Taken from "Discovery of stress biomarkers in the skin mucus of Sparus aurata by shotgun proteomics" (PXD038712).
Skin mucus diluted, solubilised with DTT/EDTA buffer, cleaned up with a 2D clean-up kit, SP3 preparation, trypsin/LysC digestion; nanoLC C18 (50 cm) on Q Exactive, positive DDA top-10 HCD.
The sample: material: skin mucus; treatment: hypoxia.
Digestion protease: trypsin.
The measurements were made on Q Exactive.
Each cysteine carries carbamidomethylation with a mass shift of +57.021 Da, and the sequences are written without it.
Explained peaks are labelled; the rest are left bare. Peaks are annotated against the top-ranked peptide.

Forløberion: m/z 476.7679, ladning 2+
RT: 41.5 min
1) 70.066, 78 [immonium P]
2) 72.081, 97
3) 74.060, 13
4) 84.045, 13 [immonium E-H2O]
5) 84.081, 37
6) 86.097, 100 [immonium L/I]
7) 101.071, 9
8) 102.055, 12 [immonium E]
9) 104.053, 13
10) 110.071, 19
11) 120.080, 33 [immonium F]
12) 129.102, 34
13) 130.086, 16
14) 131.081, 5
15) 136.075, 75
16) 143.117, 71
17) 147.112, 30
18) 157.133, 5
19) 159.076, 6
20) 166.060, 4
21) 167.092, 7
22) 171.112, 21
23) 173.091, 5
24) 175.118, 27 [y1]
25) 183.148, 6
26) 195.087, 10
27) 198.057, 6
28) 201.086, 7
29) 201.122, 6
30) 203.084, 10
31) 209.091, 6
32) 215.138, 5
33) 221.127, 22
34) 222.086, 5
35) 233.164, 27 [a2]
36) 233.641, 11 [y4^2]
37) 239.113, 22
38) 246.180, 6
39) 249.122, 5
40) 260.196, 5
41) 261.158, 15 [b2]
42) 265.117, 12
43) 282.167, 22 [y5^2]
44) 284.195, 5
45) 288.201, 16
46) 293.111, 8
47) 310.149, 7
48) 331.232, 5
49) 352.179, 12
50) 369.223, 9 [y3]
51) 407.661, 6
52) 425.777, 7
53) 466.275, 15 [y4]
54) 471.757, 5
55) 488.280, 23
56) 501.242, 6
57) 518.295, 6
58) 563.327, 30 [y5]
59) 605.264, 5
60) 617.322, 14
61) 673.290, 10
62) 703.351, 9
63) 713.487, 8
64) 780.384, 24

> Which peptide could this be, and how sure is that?
IFEPPPPR (prob. 95%)

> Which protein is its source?
ATP-dependent RNA helicase DHX15 (DHX15, A0A671WD52), residues 367 to 374.

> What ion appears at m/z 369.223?
m/z 369.223 is assigned as y3, that is, the last 3 residues (PPR), charge 1+.